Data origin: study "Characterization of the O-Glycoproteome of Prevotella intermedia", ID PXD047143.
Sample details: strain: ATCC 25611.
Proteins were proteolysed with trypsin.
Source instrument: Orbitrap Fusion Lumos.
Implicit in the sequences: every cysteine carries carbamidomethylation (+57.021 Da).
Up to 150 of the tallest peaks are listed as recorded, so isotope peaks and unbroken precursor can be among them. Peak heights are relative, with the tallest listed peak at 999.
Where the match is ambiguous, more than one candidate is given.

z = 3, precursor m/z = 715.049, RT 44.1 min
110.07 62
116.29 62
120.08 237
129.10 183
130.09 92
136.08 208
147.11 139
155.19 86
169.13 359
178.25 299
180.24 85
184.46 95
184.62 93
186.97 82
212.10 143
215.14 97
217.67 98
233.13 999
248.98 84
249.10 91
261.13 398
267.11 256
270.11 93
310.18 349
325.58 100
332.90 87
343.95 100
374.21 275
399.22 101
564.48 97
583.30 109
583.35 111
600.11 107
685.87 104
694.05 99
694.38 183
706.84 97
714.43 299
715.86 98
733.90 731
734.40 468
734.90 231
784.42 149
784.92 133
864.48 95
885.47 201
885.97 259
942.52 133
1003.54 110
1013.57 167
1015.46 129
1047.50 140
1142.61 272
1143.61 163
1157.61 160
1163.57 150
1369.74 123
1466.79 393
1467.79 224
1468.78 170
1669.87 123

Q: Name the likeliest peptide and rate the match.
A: M[+15.9949]ILTTTPNIEGYKILEYK, probability 99%

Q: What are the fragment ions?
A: 129.10 y1-H2O, 130.09 y1-NH3, 136.08 imm(Y), 147.11 y1, 212.10 PN internal, 215.14 LT internal, 233.13 a2, 261.13 b2, 310.18 y2, 374.21 b3, 733.90 y12^2, 734.40 y12^2 iso1, 734.90 y12^2 iso2, 784.42 y13^2, 784.92 y13^2 iso1, 885.47 y15^2, 885.97 y15^2 iso1, 1013.57 y8, 1142.61 y9, 1143.61 y9 iso1, 1369.74 y11, 1466.79 y12, 1467.79 y12 iso1, 1468.78 y12 iso2